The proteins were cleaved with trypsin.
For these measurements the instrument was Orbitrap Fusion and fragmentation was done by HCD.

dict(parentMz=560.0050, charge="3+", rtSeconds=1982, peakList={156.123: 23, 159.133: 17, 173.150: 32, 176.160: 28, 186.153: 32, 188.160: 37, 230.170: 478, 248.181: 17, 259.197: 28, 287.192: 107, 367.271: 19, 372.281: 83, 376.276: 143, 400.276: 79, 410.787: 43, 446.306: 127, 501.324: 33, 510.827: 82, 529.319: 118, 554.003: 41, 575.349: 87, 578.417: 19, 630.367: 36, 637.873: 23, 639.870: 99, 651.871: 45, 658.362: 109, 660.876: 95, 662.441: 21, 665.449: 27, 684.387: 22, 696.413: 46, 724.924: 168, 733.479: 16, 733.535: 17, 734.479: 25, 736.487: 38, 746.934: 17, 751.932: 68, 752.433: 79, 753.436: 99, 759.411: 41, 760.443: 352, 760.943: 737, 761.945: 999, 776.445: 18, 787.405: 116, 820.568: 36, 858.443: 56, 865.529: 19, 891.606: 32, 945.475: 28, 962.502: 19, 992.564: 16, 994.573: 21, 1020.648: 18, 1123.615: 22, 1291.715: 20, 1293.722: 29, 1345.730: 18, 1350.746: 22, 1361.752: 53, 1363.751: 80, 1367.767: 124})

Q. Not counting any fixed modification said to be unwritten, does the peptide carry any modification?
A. Yes, it carries a TMT 6/10/11-plex tag on the N-terminus, a TMT 6/10/11-plex tag on K8 and a TMT 6/10/11-plex tag on K9.

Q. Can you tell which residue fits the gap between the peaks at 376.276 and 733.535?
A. Observed 357.259, residue mass 357.258, matched to lysine (K) with a TMT 6/10/11-plex tag.

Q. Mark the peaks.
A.
intact tag: 230.170
a1: 259.197
b1: 287.192
y2^2: 367.271
a2: 372.281
y1: 376.276
b2: 400.276
y3^2: 410.787
y4^2: 446.306
a3: 501.324
y5^2: 510.827
b3: 529.319
p-18^3: 554.003
y6^2: 575.349
a4: 630.367
y7^2: 639.870
b8^2: 651.871
b4: 658.362
y8^2: 696.413
y2: 733.535
a5: 759.411
b5: 787.405
y3: 820.568
b6: 858.443
y4: 891.606
b7: 945.475
y5: 1020.648

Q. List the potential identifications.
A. (tmt)-GIEEEASK(tmt)K(tmt)
Confidence: 99%